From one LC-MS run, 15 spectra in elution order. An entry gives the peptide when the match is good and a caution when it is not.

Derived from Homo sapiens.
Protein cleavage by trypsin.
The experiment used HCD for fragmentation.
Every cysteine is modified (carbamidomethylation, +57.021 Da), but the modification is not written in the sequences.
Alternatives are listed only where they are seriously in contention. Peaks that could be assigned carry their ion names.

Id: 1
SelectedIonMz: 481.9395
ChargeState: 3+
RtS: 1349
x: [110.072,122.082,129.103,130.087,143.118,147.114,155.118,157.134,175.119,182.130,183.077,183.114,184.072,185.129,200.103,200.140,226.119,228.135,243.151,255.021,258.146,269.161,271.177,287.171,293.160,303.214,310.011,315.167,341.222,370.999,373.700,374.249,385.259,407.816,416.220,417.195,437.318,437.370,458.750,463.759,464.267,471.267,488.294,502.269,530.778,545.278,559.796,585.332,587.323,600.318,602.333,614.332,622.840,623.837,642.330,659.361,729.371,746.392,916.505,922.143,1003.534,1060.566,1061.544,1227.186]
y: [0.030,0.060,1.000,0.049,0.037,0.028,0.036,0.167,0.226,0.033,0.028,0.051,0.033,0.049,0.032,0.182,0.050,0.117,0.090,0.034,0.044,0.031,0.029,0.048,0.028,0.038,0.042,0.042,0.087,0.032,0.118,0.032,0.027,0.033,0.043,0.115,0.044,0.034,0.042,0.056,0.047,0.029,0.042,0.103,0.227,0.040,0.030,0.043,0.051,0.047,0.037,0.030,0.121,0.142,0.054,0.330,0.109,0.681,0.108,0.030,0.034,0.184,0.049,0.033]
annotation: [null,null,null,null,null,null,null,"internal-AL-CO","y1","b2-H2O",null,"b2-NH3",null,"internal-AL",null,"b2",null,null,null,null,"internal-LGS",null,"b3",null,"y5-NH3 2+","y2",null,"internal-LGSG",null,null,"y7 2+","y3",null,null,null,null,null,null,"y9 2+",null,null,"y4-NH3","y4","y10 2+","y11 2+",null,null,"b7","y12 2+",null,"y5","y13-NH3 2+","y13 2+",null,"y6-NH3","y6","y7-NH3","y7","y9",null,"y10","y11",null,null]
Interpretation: AKALGSGISGNNAKR (prob. 0.99)
PTMs: none; From protein: Serine/threonine-protein kinase 40 (STK40, Q8N2I9); Order taken from the database: A1-K2

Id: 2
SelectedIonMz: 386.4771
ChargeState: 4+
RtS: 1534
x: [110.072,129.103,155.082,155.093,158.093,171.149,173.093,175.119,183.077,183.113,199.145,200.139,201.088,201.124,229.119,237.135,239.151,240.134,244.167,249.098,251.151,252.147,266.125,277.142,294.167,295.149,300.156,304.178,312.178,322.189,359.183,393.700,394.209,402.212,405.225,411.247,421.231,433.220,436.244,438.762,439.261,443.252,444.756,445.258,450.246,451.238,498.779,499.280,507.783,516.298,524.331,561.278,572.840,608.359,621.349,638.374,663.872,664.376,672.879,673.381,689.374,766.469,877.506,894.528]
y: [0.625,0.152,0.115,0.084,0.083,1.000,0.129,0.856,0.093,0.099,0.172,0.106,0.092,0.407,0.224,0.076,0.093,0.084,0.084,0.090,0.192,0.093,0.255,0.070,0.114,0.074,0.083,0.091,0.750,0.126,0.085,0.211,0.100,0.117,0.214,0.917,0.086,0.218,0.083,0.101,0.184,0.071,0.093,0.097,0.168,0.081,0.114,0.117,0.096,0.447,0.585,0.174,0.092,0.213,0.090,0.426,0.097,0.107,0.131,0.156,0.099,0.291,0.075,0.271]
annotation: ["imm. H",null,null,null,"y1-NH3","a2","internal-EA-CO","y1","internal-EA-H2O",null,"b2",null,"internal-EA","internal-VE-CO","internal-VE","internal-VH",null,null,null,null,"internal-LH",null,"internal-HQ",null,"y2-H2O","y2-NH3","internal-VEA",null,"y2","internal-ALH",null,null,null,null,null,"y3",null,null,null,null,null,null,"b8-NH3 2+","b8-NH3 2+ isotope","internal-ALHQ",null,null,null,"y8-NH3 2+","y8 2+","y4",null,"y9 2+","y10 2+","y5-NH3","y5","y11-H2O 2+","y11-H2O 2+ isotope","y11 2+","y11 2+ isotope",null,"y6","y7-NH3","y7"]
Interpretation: VVEALHQKNIVHR (prob. 0.99)
PTMs: none; From protein: Serine/threonine-protein kinase 40 (STK40, Q8N2I9); Order taken from the database: none

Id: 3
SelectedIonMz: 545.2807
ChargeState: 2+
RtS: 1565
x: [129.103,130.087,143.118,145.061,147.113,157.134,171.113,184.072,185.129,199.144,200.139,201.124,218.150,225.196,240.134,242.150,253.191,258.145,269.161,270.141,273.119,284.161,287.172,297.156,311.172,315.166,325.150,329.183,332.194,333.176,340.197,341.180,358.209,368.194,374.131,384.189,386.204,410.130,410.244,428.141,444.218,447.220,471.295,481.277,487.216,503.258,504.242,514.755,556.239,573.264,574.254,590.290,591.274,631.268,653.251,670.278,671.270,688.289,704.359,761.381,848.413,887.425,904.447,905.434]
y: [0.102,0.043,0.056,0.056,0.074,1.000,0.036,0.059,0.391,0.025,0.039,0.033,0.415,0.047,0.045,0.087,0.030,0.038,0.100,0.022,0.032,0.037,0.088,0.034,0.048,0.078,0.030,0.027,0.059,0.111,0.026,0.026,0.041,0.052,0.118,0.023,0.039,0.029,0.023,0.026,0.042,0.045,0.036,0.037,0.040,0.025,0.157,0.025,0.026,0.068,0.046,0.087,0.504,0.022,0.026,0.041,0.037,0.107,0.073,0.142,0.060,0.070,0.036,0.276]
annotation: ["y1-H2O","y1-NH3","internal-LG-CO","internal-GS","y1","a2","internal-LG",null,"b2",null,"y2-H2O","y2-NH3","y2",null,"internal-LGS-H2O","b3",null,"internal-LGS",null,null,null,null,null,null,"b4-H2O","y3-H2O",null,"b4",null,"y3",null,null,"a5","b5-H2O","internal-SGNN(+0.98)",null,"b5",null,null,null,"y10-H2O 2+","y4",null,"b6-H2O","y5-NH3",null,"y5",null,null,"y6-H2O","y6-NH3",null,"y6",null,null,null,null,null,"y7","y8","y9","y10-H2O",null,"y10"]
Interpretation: ALGSGISGNN(+0.98)AK (prob. 0.90) or ALGSGISGN(+0.98)NAK (prob. 0.10)
Too few site-determining ions to place the modification firmly.
PTMs: deamidation on N10; From protein: Serine/threonine-protein kinase 40 (STK40, Q8N2I9); Order taken from the database: A1-L2

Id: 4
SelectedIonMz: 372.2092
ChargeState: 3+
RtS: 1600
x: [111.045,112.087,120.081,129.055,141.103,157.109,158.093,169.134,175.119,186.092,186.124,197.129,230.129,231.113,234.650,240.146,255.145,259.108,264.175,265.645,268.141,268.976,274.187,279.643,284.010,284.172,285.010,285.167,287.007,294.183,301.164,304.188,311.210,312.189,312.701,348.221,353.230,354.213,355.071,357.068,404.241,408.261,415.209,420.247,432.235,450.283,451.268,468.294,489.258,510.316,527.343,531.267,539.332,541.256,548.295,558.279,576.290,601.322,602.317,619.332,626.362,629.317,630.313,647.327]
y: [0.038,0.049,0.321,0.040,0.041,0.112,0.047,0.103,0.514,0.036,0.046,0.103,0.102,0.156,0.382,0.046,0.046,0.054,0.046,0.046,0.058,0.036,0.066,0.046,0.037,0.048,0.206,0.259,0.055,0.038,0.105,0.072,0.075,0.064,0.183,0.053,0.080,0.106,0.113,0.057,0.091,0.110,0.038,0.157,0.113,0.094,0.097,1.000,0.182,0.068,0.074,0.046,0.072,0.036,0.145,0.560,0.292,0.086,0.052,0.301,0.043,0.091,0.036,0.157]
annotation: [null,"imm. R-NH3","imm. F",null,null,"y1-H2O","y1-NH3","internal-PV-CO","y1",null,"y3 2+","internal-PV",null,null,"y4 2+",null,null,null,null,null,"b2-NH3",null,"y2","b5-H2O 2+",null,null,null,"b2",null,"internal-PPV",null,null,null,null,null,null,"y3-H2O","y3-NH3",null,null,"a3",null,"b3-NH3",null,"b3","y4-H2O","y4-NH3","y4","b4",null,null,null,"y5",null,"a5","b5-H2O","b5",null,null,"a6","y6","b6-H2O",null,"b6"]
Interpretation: RQFGSAPPVR (prob. 0.99)
PTMs: none; From protein: Serine/threonine-protein kinase 40 (STK40, Q8N2I9); Order taken from the database: R1-Q2

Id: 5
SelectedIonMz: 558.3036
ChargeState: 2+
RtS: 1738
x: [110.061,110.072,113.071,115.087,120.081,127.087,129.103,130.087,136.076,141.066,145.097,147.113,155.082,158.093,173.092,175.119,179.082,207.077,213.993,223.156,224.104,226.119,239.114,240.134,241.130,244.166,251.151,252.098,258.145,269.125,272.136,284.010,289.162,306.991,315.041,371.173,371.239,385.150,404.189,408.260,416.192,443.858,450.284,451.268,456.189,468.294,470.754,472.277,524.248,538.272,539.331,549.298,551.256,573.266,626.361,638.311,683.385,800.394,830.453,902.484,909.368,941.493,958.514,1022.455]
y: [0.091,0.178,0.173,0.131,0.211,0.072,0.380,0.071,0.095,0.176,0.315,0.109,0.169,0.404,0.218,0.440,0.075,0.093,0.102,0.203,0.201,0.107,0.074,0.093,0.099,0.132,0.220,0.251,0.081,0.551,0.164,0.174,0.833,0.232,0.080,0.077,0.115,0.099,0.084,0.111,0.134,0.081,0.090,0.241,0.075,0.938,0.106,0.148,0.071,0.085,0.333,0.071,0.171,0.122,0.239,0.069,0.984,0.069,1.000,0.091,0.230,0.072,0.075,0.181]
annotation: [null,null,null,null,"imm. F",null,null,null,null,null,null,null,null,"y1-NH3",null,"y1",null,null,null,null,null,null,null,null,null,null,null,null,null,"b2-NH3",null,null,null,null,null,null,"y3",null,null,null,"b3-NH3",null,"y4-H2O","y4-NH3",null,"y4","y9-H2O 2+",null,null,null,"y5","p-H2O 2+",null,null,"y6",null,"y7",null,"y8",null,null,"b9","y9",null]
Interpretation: R(+0.98)QFGSAPPVR (prob. 0.85) or RQ(+0.98)FGSAPPVR (prob. 0.10)
Too few site-determining ions to place the modification firmly.
PTMs: citrullination on R1; From protein: Serine/threonine-protein kinase 40 (STK40, Q8N2I9); Order taken from the database: P8-V9

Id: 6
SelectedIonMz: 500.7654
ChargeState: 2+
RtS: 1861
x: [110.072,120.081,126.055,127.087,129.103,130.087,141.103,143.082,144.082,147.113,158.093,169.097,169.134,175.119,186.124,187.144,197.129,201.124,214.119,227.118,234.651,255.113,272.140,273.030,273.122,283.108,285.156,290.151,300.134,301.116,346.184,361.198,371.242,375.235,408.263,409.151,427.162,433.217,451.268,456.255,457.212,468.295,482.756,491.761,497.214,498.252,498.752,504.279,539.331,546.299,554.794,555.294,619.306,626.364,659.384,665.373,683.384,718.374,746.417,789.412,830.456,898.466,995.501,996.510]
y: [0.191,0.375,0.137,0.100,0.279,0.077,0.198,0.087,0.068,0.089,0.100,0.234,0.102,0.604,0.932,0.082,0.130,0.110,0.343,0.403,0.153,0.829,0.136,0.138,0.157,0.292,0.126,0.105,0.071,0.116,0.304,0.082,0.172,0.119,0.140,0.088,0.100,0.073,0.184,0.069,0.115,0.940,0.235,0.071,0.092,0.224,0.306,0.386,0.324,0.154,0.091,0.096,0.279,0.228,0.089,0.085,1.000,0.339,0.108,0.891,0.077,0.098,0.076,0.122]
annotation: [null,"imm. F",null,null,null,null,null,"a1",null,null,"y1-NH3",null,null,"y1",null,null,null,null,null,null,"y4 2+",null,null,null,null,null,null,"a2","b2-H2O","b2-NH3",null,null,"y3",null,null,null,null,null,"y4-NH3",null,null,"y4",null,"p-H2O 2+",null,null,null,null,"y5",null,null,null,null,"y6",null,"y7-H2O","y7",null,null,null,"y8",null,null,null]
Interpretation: (+42.01)-QFGSAPPVR (prob. 0.99)
PTMs: acetylation on the N-terminus; From protein: Serine/threonine-protein kinase 40 (STK40, Q8N2I9); Order taken from the database: P7-V8

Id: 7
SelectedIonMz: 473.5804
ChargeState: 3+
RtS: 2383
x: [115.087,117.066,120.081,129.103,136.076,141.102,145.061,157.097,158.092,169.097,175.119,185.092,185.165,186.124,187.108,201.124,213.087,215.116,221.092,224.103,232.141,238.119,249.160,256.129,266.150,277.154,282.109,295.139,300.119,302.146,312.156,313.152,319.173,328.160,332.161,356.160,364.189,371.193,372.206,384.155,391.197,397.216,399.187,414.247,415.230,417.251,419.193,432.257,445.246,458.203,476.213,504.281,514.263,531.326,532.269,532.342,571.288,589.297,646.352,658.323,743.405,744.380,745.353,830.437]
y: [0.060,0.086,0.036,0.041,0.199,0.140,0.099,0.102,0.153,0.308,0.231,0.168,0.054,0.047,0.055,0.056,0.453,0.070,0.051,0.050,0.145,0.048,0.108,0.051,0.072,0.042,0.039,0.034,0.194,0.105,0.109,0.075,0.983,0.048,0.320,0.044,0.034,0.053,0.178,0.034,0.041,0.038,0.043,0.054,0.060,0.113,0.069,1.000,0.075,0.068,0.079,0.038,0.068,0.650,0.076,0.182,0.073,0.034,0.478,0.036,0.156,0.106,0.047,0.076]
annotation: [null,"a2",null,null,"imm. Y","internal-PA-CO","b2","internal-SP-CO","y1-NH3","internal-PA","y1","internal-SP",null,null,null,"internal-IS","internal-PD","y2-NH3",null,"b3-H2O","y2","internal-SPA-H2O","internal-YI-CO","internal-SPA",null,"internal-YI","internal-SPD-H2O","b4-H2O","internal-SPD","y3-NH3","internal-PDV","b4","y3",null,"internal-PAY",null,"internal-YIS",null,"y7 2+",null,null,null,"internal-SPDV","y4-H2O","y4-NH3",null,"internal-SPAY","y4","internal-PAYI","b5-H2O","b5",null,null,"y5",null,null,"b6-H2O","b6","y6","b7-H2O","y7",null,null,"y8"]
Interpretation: GSPAYISPDVLSGR (prob. 0.99)
PTMs: none; From protein: Serine/threonine-protein kinase 40 (STK40, Q8N2I9); Order taken from the database: G1-S2, P3-A4

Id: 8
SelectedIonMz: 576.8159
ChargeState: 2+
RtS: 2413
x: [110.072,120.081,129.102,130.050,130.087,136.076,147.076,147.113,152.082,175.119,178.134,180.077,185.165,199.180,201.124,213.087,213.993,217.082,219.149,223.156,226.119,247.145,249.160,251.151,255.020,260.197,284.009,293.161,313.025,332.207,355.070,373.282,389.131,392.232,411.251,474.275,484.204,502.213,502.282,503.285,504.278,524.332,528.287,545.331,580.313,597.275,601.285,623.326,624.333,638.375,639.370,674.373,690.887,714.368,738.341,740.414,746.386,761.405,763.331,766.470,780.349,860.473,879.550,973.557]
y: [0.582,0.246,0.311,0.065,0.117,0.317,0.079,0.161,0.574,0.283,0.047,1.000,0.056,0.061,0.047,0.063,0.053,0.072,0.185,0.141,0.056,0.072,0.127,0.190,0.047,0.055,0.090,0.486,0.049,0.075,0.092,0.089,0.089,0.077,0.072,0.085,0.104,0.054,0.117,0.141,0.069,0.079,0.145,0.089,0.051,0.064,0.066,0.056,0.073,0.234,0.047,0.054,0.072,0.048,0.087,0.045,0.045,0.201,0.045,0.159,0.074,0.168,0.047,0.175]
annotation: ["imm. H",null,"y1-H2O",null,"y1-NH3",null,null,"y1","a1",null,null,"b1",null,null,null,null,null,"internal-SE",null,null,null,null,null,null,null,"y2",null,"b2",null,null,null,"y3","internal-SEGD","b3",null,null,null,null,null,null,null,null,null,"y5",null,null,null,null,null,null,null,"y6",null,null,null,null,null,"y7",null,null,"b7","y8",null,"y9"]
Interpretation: (+42.01)-HLVSEGDLLK (prob. 0.99)
PTMs: acetylation on the N-terminus; From protein: Serine/threonine-protein kinase 40 (STK40, Q8N2I9); Order taken from the database: G6-D7

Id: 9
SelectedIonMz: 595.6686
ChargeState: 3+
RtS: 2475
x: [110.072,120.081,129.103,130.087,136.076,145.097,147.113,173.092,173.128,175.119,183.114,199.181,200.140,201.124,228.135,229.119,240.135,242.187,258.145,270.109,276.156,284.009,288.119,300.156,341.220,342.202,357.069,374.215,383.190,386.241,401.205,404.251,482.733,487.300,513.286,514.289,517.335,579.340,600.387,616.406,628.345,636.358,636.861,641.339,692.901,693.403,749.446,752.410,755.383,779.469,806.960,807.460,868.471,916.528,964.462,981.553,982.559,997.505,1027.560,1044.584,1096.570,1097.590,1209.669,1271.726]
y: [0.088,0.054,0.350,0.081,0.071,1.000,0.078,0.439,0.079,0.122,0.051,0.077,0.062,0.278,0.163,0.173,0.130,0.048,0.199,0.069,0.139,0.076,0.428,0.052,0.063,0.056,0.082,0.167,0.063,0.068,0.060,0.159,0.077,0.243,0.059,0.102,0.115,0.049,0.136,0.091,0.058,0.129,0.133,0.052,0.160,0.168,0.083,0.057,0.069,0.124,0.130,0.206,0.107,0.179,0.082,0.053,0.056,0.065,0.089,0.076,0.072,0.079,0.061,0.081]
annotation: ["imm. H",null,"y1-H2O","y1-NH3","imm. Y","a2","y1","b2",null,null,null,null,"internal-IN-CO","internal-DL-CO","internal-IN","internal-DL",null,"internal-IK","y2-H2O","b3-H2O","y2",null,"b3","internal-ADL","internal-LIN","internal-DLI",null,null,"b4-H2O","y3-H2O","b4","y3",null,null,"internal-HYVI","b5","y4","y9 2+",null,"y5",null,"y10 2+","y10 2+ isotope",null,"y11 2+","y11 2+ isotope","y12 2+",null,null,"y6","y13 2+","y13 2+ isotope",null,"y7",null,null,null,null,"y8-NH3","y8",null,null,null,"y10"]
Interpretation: TADLINLQHYVIKEK (prob. 0.99)
PTMs: none; From protein: Serine/threonine-protein kinase 40 (STK40, Q8N2I9); Order taken from the database: T1-A2

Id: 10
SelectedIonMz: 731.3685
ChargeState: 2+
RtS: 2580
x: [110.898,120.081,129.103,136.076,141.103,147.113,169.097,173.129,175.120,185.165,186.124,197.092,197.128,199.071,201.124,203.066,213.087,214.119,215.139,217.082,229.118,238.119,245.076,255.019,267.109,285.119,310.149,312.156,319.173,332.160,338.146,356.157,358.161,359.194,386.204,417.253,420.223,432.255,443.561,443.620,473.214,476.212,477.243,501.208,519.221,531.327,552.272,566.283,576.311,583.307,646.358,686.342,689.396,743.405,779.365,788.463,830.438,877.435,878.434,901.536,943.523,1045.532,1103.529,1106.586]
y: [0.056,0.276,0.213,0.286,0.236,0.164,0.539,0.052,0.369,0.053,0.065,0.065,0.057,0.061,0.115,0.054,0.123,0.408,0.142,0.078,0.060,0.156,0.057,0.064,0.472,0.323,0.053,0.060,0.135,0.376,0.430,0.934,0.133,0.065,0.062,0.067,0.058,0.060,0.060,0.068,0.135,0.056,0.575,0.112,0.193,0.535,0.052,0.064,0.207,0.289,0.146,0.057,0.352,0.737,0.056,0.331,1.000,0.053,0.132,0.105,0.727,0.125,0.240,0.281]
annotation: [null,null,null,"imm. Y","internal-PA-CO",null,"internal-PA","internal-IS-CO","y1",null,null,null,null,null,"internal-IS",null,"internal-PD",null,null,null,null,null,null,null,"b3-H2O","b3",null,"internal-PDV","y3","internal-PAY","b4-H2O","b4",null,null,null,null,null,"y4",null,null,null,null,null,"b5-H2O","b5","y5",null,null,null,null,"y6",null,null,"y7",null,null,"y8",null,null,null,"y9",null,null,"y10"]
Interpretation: (+43.01)-GSPAYISPDVLSGR (prob. 0.98)
PTMs: carbamylation on the N-terminus; From protein: Serine/threonine-protein kinase 40 (STK40, Q8N2I9); Order taken from the database: G1-P3, S12-G13

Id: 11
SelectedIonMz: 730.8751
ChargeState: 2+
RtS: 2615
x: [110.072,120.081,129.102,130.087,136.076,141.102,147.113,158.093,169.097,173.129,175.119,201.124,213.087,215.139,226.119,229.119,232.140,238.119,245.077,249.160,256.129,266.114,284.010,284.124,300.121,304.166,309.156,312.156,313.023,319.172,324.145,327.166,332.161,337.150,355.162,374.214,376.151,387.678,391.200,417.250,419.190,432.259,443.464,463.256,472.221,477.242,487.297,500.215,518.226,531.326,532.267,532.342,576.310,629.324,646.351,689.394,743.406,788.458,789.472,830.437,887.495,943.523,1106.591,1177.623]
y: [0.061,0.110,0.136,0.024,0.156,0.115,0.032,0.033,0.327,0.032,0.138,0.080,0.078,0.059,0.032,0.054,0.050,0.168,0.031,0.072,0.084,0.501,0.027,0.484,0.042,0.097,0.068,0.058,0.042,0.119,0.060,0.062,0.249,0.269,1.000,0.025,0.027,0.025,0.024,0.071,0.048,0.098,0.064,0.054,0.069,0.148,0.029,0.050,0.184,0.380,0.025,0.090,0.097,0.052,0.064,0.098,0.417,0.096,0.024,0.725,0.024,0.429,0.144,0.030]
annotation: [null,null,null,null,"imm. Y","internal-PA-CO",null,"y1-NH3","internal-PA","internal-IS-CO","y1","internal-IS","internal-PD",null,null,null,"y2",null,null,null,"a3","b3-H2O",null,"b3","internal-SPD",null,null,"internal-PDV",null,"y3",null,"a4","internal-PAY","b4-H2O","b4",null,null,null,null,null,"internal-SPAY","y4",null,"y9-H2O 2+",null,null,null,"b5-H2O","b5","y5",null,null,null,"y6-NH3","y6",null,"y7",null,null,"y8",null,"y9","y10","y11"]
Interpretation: (+42.01)-GSPAYISPDVLSGR (prob. 0.99)
PTMs: acetylation on the N-terminus; From protein: Serine/threonine-protein kinase 40 (STK40, Q8N2I9); Order taken from the database: G1-P3

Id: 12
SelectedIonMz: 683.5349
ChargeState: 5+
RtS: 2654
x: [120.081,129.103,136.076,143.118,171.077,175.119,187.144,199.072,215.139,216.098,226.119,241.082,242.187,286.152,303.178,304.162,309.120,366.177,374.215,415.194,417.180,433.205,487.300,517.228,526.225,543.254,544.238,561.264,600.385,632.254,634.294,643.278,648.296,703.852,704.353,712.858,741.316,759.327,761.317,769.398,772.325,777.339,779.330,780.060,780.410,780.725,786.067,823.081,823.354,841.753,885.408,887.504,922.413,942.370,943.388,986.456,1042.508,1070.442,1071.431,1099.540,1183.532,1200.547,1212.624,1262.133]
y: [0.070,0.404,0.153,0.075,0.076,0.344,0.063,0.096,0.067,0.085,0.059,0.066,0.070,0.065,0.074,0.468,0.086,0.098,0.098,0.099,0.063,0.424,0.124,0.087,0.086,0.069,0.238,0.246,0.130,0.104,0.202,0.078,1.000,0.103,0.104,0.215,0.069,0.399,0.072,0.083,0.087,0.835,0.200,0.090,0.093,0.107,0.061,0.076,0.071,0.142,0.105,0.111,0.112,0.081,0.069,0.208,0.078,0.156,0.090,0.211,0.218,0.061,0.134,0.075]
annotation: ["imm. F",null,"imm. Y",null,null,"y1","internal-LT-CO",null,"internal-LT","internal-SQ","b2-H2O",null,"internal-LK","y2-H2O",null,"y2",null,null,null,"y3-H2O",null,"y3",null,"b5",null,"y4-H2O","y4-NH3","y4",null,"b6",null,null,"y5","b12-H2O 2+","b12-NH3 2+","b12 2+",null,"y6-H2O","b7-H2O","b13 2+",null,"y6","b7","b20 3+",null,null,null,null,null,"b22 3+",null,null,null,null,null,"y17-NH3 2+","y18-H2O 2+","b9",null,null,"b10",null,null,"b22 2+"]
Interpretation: KDGTDDFYQLKILTLEERGDQGIESQEER isolated at M+1 (prob. 0.75) or KDGTDDFYQLKILTLEERGDQ(+0.98)GIESQEER (prob. 0.15)
Either deamidation, or the instrument picked a heavier isotope.
From protein: Serine/threonine-protein kinase 40 (STK40, Q8N2I9)

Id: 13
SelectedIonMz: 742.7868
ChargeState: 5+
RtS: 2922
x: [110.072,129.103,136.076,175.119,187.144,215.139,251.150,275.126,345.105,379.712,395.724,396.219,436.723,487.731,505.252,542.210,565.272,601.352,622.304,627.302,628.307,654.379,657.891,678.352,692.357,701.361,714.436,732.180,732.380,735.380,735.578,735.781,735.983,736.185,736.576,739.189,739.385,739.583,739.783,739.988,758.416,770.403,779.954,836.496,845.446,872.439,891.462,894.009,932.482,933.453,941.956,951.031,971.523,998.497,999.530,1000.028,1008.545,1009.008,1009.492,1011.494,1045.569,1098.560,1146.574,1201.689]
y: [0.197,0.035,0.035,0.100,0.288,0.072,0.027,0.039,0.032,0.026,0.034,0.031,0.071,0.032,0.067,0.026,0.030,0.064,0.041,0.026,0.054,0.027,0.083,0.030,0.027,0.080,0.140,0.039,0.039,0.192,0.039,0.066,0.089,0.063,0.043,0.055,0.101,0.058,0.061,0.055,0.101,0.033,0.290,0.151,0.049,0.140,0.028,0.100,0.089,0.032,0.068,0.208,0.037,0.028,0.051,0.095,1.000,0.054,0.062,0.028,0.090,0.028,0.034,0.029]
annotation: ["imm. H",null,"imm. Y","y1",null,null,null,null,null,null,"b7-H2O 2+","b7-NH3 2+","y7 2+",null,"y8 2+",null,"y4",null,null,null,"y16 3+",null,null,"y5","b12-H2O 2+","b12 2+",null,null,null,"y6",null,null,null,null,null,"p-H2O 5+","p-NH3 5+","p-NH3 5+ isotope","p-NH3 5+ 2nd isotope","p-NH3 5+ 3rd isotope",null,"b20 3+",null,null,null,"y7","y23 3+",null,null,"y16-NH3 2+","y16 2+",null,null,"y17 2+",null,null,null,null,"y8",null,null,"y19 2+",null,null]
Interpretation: QGKMLLHTEYSLLSLLHTQDGVVHHHGLFQDR (prob. 0.90)
PTMs: none; From protein: Serine/threonine-protein kinase 40 (STK40, Q8N2I9); Order taken from the database: Q1-E9, Y10-L12, S14-L15, H17-D20, G21-H24, F29-D31

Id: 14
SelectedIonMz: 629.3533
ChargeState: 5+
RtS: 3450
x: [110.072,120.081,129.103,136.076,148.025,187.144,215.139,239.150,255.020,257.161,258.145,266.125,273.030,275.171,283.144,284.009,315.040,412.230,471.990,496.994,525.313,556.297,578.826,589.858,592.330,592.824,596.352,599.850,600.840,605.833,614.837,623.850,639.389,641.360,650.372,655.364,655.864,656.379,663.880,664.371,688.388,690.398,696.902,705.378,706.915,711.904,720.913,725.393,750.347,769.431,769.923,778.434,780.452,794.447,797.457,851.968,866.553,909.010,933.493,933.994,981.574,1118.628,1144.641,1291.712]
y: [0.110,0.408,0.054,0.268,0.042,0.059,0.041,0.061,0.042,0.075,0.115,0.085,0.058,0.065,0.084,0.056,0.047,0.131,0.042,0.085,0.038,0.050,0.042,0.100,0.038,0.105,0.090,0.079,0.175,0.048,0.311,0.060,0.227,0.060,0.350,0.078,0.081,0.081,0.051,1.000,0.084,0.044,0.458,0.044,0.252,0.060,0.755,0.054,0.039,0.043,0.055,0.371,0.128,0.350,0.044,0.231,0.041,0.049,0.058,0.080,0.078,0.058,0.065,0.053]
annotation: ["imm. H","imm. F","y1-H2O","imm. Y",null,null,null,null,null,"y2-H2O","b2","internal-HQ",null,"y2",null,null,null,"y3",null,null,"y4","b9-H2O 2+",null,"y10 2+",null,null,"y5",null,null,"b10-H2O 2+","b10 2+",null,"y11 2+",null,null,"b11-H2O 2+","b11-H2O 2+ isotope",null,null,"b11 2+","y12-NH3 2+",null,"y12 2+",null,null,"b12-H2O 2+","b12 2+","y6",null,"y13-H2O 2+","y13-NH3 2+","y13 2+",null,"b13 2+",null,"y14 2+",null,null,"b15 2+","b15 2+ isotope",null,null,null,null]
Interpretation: EKRLSERETVVIFYDVVRVVEALHQK (prob. 0.99)
PTMs: none; From protein: Serine/threonine-protein kinase 40 (STK40, Q8N2I9); Order taken from the database: E1-K2, R3-V10, V17-V20, Q25-K26

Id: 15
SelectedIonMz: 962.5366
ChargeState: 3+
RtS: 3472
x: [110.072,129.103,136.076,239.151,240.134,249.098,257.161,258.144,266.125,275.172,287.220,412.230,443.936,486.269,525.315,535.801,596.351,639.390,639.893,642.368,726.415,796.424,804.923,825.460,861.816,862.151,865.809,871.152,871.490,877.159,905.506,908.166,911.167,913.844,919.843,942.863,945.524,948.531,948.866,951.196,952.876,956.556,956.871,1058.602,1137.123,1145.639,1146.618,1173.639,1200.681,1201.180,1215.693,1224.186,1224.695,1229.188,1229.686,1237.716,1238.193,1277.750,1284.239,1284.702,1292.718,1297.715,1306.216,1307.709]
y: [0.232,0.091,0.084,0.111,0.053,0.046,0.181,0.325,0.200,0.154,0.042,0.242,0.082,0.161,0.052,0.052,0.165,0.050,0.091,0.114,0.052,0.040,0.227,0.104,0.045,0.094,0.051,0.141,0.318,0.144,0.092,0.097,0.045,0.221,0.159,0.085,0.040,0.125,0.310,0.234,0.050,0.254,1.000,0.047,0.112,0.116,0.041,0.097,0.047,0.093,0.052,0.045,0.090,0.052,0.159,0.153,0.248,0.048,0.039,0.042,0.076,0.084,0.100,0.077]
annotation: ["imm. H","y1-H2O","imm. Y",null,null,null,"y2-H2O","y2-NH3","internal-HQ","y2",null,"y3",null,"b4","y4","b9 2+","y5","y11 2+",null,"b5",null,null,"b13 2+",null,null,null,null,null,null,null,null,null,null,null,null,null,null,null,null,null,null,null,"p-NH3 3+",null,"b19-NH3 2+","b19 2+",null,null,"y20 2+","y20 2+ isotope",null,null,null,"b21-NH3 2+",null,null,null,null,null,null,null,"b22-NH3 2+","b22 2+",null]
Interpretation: RLSERETVVIFYDVVRVVEALHQK (prob. 0.90)
PTMs: none; From protein: Serine/threonine-protein kinase 40 (STK40, Q8N2I9); Order taken from the database: R1-E4, E6-V9, I10-D13, V14-E19, Q23-K24